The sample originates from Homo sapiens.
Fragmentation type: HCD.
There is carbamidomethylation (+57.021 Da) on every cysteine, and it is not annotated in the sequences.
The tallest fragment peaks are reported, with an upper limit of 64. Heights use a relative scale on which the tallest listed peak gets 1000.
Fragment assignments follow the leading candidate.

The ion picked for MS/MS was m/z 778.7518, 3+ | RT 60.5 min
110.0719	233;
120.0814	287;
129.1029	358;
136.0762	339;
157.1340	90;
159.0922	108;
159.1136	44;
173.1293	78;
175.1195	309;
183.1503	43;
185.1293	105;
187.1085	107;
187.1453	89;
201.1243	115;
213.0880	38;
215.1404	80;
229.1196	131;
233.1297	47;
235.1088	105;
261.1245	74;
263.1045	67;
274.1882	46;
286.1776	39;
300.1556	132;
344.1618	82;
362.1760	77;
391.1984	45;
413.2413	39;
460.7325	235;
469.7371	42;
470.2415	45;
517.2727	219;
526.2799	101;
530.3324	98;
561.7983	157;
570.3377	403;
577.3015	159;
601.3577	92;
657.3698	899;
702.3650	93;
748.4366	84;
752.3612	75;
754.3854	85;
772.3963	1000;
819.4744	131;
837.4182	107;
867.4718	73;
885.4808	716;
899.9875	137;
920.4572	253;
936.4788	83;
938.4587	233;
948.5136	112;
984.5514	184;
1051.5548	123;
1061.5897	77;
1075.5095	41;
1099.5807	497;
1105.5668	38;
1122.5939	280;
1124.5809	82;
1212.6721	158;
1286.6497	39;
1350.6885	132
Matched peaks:
mz,ion
175.1195,y1 +R
274.1882,y2 +V
570.3377,y5 +PQA
657.3698,y6 +S
772.3963,y7 +D
885.4808,y8 +L
984.5514,y9 +V
1099.5807,y10 +D
1212.6721,y11 +I
187.1085,b2 +SV
577.3015,b5 +KFD
837.4182,b7 +PY
938.4587,b8 +T
469.7371,b8^2+
1051.5548,b9 +L
526.2799,b9^2+
1122.5939,b10 +A
561.7983,b10^2+
1350.6885,b12 +ID
754.3854,y7-H2O
867.4718,y8-H2O
920.4572,b8-H2O
460.7325,b8-H2O^2+
517.2727,b9-H2O^2+
1105.5668,b10-NH3
159.1136,a2
157.1340,internal-LA-CO
185.1293,internal-LA
187.1453,internal-TL-CO
201.1243,internal-ID-CO
213.0880,internal-DP
215.1404,internal-TL
229.1196,internal-ID
233.1297,internal-PY-CO
235.1088,internal-FD-CO
261.1245,internal-PY
263.1045,internal-FD
286.1776,internal-TLA
300.1556,internal-AID
391.1984,internal-KFD
413.2413,internal-LAID
120.0814,Imm-F
136.0762,Imm-Y
470.2415,b8^2+ iso1
First choice: SVKFDPYTLAIDVLDSPQAVR - secure
Modifications: none; Formula: C106H168N26O33; Monoisotopic mass: 2333.2267 Da; Precursor error: +2.9 ppm; Explained intensity: 80%; Protein: Tyrosine 3-monooxygenase (TH, P07101); Species: Homo sapiens; Order not fixed by the main ion series: S1-V2, K3-D5, P6-Y7, P17-A19